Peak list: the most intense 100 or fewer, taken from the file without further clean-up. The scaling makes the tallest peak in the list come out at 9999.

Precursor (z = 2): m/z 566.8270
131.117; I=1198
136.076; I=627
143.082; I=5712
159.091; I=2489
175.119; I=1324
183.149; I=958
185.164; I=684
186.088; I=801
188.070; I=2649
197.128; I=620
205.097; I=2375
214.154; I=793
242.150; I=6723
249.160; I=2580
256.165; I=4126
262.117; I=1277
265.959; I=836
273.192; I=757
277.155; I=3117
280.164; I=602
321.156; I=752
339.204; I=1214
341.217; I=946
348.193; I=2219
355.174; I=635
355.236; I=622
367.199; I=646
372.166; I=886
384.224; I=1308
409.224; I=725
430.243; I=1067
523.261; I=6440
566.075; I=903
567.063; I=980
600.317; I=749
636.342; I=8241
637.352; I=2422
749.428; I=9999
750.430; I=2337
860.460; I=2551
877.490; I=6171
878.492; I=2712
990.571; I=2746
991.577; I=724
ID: (carb)-VLQLINAYR
Probability correct: 0.85
Could also be: none
PTMs: carbamylation on the N-terminus; Formula: C51H85N15O14; Precursor mass error: -0.5 ppm; Intensity explained: 67%; Observed mass: 1131.639 Da; Order taken from the database: N6-Y8
Annotated peaks: 136.076 = Imm-Y | 143.082 = b1 | 175.119 = y1 | 186.088 = int NA | 214.154 = int LQ-CO | 242.150 = int LQ | 256.165 = b2 | 321.156 = y2-NH3 | 341.217 = int LIN | 355.236 = int LQL | 367.199 = b3-NH3 | 384.224 = b3 | 523.261 = y4 | 636.342 = y5 | 749.428 = y6 | 750.430 = y6 13C | 860.460 = y7-NH3 | 877.490 = y7 | 878.492 = y7 13C | 990.571 = y8 | 991.577 = y8 13C

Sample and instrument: Peptides were produced with trypsin as the protease. Measured on Q Exactive Plus.